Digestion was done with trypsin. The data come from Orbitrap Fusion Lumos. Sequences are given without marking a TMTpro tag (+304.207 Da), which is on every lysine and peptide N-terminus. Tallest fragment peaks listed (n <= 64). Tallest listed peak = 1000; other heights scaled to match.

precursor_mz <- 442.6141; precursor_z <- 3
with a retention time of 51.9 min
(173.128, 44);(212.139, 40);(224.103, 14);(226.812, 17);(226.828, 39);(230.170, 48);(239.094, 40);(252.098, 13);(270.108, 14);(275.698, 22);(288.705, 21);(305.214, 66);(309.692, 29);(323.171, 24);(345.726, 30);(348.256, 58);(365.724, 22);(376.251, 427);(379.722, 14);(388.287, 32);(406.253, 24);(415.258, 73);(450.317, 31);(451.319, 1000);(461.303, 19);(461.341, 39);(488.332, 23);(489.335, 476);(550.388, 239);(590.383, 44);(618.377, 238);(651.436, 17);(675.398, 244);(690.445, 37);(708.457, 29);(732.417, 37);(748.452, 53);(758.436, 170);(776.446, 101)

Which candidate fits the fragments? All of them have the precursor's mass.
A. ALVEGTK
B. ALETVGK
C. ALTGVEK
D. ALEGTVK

Choice D, ALEGTVK. Matched b and y fragment ions: 3 for A, 5 for B, 4 for C and 10 for D.

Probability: 99%
Assigned peaks: {"y1": 451.319, "y2": 550.388, "y2²⁺": 275.698, "y3": 651.436, "y4": 708.457, "b1": 376.251, "b2": 489.335, "b3": 618.377, "b4": 675.398, "b5": 776.446, "y4-H2O": 690.445, "y4-H2O²⁺": 345.726, "b5-H2O": 758.436, "a1": 348.256, "a2": 461.341, "a3": 590.383, "a5": 748.452, "whole tag": 305.214}